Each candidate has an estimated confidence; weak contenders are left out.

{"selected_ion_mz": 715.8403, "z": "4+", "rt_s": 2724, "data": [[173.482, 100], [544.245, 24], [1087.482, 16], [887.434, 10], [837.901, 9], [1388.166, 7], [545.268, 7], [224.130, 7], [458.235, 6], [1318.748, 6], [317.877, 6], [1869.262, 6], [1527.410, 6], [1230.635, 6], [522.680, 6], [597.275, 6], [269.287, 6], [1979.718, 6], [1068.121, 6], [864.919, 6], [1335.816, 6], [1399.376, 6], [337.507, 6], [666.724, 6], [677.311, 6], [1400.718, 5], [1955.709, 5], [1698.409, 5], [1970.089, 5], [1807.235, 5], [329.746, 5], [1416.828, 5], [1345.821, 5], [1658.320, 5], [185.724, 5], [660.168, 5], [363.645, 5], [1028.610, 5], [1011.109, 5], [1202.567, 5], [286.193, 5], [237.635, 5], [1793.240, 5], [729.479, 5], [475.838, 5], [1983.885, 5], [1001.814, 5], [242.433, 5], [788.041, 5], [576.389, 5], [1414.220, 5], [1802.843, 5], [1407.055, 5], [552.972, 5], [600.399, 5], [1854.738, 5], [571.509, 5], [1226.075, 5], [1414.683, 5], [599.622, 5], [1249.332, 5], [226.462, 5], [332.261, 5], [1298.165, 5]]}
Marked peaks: y4 at 458.235, y5 +S at 545.268, y10 at 1087.482, y10++ at 544.245, b18++ at 837.901, b19++ +V at 887.434, y13-H2O++ at 677.311
Sequences that fit:
1. KKEEATGSAAATEGASNAVPADC[+57.0215]VSPEGR, probability 0.60

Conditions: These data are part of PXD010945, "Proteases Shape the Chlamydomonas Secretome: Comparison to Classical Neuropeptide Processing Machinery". Source organism: Chlamydomonas reinhardtii. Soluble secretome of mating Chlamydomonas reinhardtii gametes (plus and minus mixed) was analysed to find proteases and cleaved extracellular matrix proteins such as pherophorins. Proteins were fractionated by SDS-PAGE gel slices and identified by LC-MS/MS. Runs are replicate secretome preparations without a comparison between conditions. Sample details: material: soluble secretome of mating gametes; extract: SDS-PAGE gel slice, tryptic digest. Enzyme used for proteolysis: trypsin. Acquisition: HCD on Orbitrap Fusion.